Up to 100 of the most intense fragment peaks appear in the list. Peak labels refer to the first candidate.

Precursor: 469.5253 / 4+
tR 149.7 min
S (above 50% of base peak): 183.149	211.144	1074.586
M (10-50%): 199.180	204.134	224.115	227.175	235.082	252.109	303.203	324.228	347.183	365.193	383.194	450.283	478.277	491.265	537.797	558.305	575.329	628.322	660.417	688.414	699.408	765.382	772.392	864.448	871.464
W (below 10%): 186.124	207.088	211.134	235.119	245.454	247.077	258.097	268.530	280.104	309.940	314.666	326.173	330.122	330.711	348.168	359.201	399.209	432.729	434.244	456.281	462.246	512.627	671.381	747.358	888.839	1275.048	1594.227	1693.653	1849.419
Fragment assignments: {"204.134": "y2", "303.203": "y3", "434.244": "y4", "491.265": "y5", "628.322": "y6", "314.666": "y6 2+", "765.382": "y7", "383.194": "y7 2+", "864.448": "y8", "432.729": "y8 2+", "1074.586": "y10", "537.797": "y10 2+", "699.408": "y13 2+", "227.175": "b2", "478.277": "b4", "575.329": "b5", "688.414": "b6", "186.124": "y2-H2O", "558.305": "b5-NH3", "671.381": "b6-NH3", "199.180": "a2", "450.283": "a4", "660.417": "a6", "183.149": "internal PL-CO", "211.144": "internal PL", "224.115": "internal NH-CO", "235.119": "internal HP", "252.109": "internal NH", "324.228": "internal PLI", "365.193": "internal LNH", "462.246": "internal LNHP"}
Suggested sequence: ILNHPLIPLVHHGMVGK
Chance of being right: 0.99
Next best: none close
PTMs: none; Error: +0.4 ppm; From protein: Bacteriochlorophyll a protein (fmoA, Q46393); Residues: 287-303; Measured neutral mass: 1874.072 Da

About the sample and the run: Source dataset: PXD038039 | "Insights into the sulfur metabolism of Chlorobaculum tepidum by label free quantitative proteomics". The sample was prepared from Chlorobaculum tepidum TLS. Conditions of this sample: material: whole cell lysate; time: 40 hours post incubation. Digestion protease: trypsin. Fragmentation was done with HCD.